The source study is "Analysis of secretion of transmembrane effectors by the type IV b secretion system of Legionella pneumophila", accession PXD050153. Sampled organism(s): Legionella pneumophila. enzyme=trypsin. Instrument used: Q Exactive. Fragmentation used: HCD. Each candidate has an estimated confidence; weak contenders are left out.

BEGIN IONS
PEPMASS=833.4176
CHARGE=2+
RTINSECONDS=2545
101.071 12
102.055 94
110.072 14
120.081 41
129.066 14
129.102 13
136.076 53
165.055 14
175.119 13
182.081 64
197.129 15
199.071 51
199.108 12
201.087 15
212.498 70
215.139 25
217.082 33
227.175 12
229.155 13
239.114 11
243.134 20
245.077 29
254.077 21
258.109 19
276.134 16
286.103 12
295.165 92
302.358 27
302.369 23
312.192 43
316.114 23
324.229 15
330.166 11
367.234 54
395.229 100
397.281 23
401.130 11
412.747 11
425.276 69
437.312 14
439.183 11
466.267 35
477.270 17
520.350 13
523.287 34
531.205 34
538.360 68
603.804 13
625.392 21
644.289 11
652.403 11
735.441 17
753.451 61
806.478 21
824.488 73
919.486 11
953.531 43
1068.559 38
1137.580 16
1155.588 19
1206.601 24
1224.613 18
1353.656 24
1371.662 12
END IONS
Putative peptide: TPLIISGAAEDSSELY, probability 99%
Mods: none
Molecular formula: C73H116N16O28
Error: +3.7 ppm
Matched intensity: 62%
Bonds covered: 12 of 15
Protein's organism: Legionella pneumophila
Neutral mass: 1664.821 Da
Cleavage: one end was not made by the enzyme
Order not shown by the fragments: T1-P2, G7-A8, S13-E14
Annotation: {"y1": 182.081, "y2": 295.165, "b2": 199.108, "b3": 312.192, "b4": 425.276, "b5": 538.360, "b6": 625.392, "b8": 753.451, "b9": 824.488, "b10": 953.531, "b11": 1068.559, "b12": 1155.588, "b14": 1371.662, "b5-H2O": 520.350, "b8-H2O": 735.441, "b9-H2O": 806.478, "b12-H2O": 1137.580, "b13-H2O": 1224.613, "b14-H2O": 1353.656, "a4": 397.281, "internal GA-CO": 101.071, "internal GA": 129.066, "internal SE-H2O": 199.071, "internal AE": 201.087, "internal EL-CO": 215.139, "internal SE": 217.082, "internal LI": 227.175, "internal EL": 243.134, "internal ED": 245.077, "internal AED": 316.114, "internal PLI": 324.229, "internal SEL": 330.166, "internal PLII": 437.312, "E immonium": 102.055, "Y immonium": 136.076}